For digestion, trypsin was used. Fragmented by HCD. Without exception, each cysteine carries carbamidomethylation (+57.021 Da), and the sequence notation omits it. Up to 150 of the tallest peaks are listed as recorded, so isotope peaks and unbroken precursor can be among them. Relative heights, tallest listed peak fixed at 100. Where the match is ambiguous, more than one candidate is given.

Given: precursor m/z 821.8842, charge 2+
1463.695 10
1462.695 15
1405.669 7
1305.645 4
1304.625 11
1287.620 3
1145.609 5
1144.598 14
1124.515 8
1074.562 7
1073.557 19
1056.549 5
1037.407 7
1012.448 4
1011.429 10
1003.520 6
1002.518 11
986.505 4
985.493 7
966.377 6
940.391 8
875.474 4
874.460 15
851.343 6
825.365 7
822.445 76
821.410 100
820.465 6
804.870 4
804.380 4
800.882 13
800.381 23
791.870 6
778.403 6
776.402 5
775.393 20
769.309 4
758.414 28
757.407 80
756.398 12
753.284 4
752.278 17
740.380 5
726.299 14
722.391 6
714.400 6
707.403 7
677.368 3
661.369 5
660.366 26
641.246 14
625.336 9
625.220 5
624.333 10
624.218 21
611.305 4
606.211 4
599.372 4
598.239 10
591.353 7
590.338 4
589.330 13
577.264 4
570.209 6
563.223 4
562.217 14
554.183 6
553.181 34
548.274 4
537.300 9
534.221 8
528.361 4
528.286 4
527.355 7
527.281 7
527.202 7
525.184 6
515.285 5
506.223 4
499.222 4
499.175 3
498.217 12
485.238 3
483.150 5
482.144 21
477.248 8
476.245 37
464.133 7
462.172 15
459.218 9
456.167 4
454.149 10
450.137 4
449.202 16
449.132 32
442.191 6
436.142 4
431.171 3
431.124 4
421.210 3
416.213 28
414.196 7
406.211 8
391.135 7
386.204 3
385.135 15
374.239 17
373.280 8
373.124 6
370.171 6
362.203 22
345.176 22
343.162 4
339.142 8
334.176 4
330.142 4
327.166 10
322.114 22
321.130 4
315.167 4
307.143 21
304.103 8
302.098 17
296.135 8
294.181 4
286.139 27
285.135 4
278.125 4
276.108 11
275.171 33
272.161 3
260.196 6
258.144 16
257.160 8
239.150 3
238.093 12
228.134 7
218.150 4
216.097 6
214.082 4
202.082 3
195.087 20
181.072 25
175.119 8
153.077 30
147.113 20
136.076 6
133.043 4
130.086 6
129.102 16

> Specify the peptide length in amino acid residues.
Length: 15 residues.

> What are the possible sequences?
(carb)-HGTCAAQVDALNSQK
Assignment confidence: high

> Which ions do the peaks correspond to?
147.11 y1, 275.17 y2, 362.20 y3, 476.25 y4, 589.33 y5, 660.37 y6, 775.39 y7, 874.46 y8, 1002.52 y9, 1073.56 y10, 1144.60 y11, 1304.63 y12, 1405.67 y13, 1462.70 y14, 181.07 b1, 238.09 b2, 339.14 b3, 499.18 b4, 570.21 b5, 641.25 b6, 769.31 b7, 129.10 y1-H2O, 130.09 y1-NH3, 257.16 y2-H2O, 258.14 y2-NH3, 345.18 y3-NH3, 459.22 y4-NH3, 985.49 y9-NH3, 321.13 b3-H2O, 752.28 b7-NH3, 851.34 b8-NH3, 966.38 b9-NH3, 1037.41 b10-NH3, 153.08 a1, 286.14 int(VDA), 315.17 int(LNS), 330.14 int(NSQ), 343.16 int(QVD), 386.20 int(ALNS), 414.20 int(AQVD), 431.17 int(CAAQ), 133.04 imm. C(cam), 477.25 y4 13C, 590.34 y5 13C, 661.37 y6 13C, 753.28 b7-NH3 13C, 776.40 y7 13C, 986.51 y9-NH3 13C, 1003.52 y9 13C, 1074.56 y10 13C, 1145.61 y11 13C, 1463.70 y14 13C

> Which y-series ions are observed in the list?
y1, y2, y3, y4, y5, y6, y7, y8, y9, y10, y11, y12, y13 and y14.

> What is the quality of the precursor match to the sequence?
The calculated value is m/z 821.8837, and the resulting error is +0.6 ppm.

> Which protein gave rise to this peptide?
Ribonuclease T2 (RNASET2, O00584), residues 118 to 132.

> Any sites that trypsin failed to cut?
No missed cleavages.